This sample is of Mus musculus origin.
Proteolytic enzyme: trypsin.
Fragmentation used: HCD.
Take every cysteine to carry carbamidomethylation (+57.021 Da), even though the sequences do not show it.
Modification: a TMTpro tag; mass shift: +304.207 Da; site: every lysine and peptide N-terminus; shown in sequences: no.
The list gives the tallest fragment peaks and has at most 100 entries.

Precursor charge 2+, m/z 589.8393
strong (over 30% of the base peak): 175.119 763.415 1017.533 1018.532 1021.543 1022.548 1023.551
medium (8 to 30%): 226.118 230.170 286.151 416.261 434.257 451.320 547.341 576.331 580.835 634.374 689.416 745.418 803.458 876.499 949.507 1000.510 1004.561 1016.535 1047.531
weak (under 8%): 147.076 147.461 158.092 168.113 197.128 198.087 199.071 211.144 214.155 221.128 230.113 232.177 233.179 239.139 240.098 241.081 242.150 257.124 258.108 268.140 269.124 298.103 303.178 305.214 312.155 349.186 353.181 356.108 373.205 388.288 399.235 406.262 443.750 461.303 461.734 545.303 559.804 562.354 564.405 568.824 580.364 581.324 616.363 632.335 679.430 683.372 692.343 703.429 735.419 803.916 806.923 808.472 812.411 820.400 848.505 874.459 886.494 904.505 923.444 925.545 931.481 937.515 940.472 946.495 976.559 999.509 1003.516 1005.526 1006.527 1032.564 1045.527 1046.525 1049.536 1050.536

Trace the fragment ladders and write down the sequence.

In neutral form, the 2+ precursor at m/z 589.8393 has a mass of 1177.664 Da.

Here is the y series, read from the C-terminus and starting from water plus a proton (19.018):
y1 175.119: +156.101 = R
y2 303.178: +128.059 = Q
y3 416.261: +113.083 = L/I
y4 545.303: +129.042 = E
y5 632.335: +87.032 = S
y6 745.418: +113.083 = L/I
Between the last y ion and the whole peptide (MH+): 433.25 = E with the terminal +304.21

The b series goes from the N-terminus, and its starting value is a proton (1.007):
b1 434.257: +433.250 = E with the terminal +304.21
b2 547.341: +113.084 = L/I
b3 634.374: +87.033 = S
b4 763.415: +129.041 = E
b5 876.499: +113.084 = L/I
b6 1004.561: +128.062 = Q
Last b ion to whole peptide (MH+, less water): 156.10 = R

Assigned peptide EISEIQR, theoretical mass 1177.663 Da. These steps cannot tell L from I.

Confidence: firm
Peak labels: 158.09 y1-NH3, 175.12 y1, 286.15 y2-NH3, 303.18 y2, 305.21 intact tag, 399.24 y3-NH3, 406.26 a1, 416.26 y3, 434.26 b1, 545.30 y4, 547.34 b2, 580.84 p-H2O^2, 581.32 p-NH3^2, 616.36 b3-H2O, 632.34 y5, 634.37 b3, 735.42 a4, 745.42 y6, 763.42 b4, 848.51 a5, 876.50 b5, 976.56 a6, 1004.56 b6